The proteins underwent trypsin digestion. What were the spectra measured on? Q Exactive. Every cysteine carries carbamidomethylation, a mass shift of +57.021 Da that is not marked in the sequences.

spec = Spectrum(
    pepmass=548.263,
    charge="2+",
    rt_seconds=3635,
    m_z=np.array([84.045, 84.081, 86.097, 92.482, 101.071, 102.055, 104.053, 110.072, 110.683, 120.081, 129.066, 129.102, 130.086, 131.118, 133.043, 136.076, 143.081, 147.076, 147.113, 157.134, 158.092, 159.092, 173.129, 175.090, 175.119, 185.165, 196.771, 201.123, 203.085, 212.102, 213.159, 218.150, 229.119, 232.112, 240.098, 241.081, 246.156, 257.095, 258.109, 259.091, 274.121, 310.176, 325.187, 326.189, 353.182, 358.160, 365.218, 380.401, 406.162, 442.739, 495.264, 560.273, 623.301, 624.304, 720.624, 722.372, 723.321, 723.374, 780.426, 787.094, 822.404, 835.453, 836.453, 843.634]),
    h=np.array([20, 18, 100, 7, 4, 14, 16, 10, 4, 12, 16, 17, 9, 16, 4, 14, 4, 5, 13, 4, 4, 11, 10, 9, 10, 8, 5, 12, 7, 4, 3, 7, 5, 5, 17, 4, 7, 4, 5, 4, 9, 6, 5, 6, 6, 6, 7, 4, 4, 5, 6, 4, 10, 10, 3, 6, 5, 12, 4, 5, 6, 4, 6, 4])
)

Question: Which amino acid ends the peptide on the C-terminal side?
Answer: That is lysine (K).

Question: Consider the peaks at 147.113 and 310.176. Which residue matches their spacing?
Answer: Difference 163.063, in line with tyrosine (Y) (residue mass 163.063).

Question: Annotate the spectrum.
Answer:
y1	147.11
y2	310.18
y4	560.27
y6	822.40
b2	274.12
y1-H2O	129.10
y1-NH3	130.09
imm(K-NH3)	84.08
imm(L/I)	86.10
imm(C(cam))	133.04
imm(Y)	136.08

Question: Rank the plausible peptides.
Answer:
- LCVYSYYK - 0.99
Probable second peptide in the scan: EQIVEEFAK, 2+, precursor 546.78. Ions: y2 218.15, b2 258.11, y3 365.22, y5 623.30, y6 722.37, y7 835.45